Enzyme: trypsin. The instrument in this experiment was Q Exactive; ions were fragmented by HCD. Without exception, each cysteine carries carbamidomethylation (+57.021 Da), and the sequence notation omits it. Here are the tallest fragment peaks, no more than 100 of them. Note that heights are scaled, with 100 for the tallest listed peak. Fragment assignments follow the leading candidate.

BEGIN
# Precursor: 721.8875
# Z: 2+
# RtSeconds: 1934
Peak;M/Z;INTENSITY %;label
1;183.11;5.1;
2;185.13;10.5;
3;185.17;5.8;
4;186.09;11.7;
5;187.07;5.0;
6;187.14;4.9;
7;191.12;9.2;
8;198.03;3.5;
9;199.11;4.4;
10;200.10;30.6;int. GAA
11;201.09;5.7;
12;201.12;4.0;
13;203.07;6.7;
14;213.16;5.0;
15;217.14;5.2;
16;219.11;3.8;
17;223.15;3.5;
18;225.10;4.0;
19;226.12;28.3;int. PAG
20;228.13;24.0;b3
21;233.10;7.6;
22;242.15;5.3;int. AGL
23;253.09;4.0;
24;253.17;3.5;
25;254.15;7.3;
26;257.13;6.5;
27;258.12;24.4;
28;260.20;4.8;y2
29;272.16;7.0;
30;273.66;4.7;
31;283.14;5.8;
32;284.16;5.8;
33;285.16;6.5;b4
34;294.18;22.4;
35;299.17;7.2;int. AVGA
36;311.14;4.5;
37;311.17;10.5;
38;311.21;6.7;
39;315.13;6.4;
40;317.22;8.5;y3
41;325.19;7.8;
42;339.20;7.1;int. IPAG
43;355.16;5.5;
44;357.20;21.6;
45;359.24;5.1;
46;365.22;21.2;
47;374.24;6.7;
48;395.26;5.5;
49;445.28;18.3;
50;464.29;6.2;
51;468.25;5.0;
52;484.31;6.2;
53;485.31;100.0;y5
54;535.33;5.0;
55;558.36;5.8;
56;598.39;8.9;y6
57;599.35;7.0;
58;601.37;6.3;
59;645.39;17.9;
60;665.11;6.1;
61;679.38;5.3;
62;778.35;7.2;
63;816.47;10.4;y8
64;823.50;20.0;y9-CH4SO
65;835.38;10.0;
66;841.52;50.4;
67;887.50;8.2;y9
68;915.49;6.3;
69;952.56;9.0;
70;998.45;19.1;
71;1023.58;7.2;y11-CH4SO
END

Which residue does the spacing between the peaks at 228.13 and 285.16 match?
A difference of 57.03 is observed; it matches glycine (G), residue mass 57.02.

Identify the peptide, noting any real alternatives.
#1 GAVGAAEAAM[Oxidation]IPAGLK: 99%